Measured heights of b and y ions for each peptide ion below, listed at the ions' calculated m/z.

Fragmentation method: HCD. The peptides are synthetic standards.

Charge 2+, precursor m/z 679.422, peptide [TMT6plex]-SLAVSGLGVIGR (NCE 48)
175.119	55	y1
232.140	18	y2
317.202	82	b1
345.224	12	y3
430.286	57	b2
444.293	5	y4
501.314	100	y5
600.392	32	b4
614.398	6	y6
671.420	9	y7
687.424	18	b5
744.445	52	b6
758.452	14	y8
857.520	23	y9
914.551	32	b8
928.557	14	y10
1013.619	3	b9
1041.641	7	y11

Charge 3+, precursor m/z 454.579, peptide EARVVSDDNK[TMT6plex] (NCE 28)
245.663	8	y2++
376.276	100	y1
456.257	13	b4
490.319	65	y2
555.325	27	b5
581.325	9	y8++
605.346	20	y3
642.357	11	b6
720.373	8	y4
757.384	20	b7
807.405	9	y5
872.411	33	b8

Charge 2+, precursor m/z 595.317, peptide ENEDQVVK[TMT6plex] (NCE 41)
244.093	25	b2
373.135	7	b3
376.276	77	y1
475.344	100	y2
488.162	1	b4
574.413	33	y3
702.471	13	y4
817.498	8	y5
946.541	2	y6

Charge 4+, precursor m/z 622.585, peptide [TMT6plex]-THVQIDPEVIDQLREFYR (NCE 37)
175.119	9	y1
234.642	9	b2++
284.176	6	b3++
331.218	6	b1
338.182	1	y2
348.206	37	b4++
404.748	3	b5++
462.261	14	b6++
468.277	50	b2
485.251	4	y3
506.272	23	y7++
522.275	6	y12+++
563.786	3	y8++
567.345	28	b3
575.309	2	b8++
614.293	2	y4
620.328	8	y9++
669.862	17	y10++
695.404	10	b4
734.383	13	y11++
782.910	100	y12++
808.488	2	b5
840.423	13	y13++
896.965	9	y14++
923.515	6	b6
960.994	2	y15++
1011.537	2	y7